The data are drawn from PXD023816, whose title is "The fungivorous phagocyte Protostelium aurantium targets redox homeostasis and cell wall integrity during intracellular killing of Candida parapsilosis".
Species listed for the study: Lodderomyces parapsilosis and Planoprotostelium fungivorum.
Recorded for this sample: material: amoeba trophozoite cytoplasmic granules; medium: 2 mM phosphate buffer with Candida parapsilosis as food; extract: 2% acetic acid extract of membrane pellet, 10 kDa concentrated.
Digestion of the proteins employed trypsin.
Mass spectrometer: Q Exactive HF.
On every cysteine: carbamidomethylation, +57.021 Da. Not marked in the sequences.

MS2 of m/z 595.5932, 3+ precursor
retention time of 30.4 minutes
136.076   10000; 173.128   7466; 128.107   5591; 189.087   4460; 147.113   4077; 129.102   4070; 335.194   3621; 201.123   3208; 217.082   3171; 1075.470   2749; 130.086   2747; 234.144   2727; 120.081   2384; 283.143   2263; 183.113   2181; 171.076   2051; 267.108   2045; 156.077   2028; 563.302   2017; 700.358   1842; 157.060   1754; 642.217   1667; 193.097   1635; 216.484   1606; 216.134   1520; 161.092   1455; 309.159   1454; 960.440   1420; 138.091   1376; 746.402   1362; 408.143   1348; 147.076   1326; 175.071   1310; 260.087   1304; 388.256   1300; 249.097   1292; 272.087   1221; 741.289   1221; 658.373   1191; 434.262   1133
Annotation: y1 +K 147.113, y2 +S 234.144, y3 +T 335.194, y4 +V 434.262, y5 +E 563.302, y6 +H 700.358, y8 +EM 960.440, y9 +D 1075.470, b2 +VT 201.123, y1-18 129.102, y1-17 130.086, y2-18 216.134, b2-18 183.113, a2 173.128, int SS-28 147.076, int SS-18 157.060, int TS-28 161.092, int TS-18 171.076, int SS 175.071, int TS 189.087, int HE-18 249.097, int SDG 260.087, int HE 267.108, imm(Y) 136.076
Proposed peptide: VTSSDGYDEMHEVTSK
Assignment confidence: 0.99
PTMs: none | Chemical formula: C73H113N19O31S | Theoretical neutral mass: 1783.7571 Da | Mass error: +0.4 ppm | Matched intensity: 69% | Backbone bonds with an ion: 9 of 15 | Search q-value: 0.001 | Protein's organism: Planoprotostelium fungivorum | Residues whose order the peaks leave open: V1-T2, S3-Y7, E9-M10